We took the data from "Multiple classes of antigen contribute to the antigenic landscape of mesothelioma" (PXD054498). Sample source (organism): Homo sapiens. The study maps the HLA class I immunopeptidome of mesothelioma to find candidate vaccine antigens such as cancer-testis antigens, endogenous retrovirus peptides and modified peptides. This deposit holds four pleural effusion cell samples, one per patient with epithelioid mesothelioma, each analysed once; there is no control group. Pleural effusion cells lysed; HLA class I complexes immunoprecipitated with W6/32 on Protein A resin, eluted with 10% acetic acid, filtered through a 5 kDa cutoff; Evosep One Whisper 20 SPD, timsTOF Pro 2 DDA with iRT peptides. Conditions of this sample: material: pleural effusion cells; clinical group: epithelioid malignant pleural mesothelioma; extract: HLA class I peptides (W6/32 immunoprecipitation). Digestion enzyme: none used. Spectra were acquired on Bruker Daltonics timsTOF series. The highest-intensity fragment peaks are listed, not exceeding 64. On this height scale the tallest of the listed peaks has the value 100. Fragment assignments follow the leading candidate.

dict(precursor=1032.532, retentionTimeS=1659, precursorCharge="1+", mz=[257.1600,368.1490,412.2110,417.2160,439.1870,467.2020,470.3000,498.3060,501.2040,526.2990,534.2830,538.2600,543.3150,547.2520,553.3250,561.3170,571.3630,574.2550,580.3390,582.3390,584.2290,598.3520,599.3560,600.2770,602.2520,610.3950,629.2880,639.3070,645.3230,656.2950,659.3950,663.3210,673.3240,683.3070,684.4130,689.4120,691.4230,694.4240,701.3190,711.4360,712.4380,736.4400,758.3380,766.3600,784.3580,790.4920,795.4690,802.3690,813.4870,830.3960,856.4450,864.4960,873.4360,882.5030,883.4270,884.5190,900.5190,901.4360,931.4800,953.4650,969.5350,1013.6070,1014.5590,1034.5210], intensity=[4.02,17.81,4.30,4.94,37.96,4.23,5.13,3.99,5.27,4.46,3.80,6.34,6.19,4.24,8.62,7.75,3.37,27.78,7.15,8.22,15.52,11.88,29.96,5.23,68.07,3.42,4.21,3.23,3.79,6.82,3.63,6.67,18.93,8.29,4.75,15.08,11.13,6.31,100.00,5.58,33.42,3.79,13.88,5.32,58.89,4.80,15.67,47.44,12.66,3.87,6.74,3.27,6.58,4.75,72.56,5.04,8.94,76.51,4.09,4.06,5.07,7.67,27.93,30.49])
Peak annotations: 931.48 is y(8), 368.15 is b(3) +THE, 439.19 is b(4) +A, 602.25 is b(5) +Y, 701.32 is b(6) +V, 802.37 is b(7) +T, 901.44 is b(8) +V, 683.31 is b(6)-H2O, 784.36 is b(7)-H2O, 883.43 is b(8)-H2O, 574.26 is a(5), 673.32 is a(6), 873.44 is a(8), 501.20 is internal-HEAY
Call: THEAYVTVL
Match probability: 0.99
Mods: none | Calculated monoisotopic mass: 1031.5288 Da | Explained intensity: 57% | Cleavages seen: 7 of 8 | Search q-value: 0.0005 | From protein: Interferon alpha/beta receptor 2 (IFNAR2, P48551) | Position in protein: 102-110 | Precursor neutral mass: 1031.525 Da